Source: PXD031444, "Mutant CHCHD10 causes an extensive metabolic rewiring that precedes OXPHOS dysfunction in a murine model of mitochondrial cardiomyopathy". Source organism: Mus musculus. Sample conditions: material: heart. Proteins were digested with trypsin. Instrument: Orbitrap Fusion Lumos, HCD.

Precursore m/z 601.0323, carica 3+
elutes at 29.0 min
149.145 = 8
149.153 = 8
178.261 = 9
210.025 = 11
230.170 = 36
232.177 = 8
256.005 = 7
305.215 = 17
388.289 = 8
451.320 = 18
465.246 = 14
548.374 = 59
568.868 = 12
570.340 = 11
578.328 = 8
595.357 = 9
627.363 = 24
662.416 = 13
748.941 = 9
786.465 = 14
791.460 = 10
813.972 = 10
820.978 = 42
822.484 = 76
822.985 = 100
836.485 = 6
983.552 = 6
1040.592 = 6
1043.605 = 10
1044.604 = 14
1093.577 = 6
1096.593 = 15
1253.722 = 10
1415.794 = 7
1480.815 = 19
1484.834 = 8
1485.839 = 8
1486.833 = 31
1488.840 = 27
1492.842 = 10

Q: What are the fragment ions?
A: y1 +K[TMTpro] (451.320), y2 +P (548.374), y3 +N (662.416), y4 +E (791.460), b1 +[TMTpro]-C[Carbamidomethyl] (465.246), b2 +L (578.328), b4^2 +K[TMTpro]E (570.340), b5 +N (1253.722), b5^2 (627.363), prec-17^3 (595.357), whole tag (305.215)

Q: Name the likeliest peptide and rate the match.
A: [TMTpro]-C[Carbamidomethyl]LK[TMTpro]ENPK[TMTpro] - very high

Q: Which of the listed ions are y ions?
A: y1, y2, y3 and y4.